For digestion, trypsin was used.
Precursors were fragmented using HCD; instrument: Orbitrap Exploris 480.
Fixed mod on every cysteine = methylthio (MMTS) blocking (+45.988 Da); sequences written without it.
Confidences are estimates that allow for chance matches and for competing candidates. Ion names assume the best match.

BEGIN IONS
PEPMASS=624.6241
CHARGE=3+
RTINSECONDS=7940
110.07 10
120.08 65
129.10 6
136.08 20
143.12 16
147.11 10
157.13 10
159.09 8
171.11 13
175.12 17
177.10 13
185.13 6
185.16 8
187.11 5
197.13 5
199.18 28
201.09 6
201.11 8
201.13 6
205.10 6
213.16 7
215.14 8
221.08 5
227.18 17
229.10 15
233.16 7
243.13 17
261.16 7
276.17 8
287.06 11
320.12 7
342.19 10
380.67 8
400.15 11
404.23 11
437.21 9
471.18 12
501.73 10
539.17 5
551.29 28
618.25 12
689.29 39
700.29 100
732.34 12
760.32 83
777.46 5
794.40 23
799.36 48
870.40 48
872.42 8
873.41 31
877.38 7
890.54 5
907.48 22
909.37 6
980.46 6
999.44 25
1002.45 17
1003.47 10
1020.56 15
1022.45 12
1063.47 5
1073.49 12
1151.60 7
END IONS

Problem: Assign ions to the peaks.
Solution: imm H = 110.07, imm F = 120.08, int. AV-CO = 143.12, int. IA-CO = 157.13, int. AV = 171.11, y1+ = 175.12, int. IA = 185.13, int. EA = 201.09, int. LE-CO = 215.14, int. LE = 243.13, y2+ = 276.17, b2+ = 287.06, b7++ = 380.67, b3+ = 400.15, y3+ = 404.23, b8++ = 437.21, b4+ = 471.18, b9++ = 501.73, y4+ = 551.29, b5+ = 618.25, b6+ = 689.29, y5+ = 700.29, b7+ = 760.32, y6+ = 799.36, y7+ = 870.40, b8+ = 873.41, y8+ = 999.44, b9+ = 1002.45, b10+ = 1073.49

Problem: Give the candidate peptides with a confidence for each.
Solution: CHIAFAALEAVCFQTR
Confidence: firm, 99%
Lower-ranked matches: -

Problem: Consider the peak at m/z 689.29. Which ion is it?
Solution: The peak at m/z 689.29 is assigned to b6+, which represents the first 6 residues (CHIAFA), charge 1+.

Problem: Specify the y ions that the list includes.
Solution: y1, y2, y3, y4, y5, y6, y7 and y8.

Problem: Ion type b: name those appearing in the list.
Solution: b2, b3, b4, b5, b6, b7, b8, b9 and b10.

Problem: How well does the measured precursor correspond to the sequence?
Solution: The theoretical value, m/z 624.6190, yields a relative error of +8.2 ppm.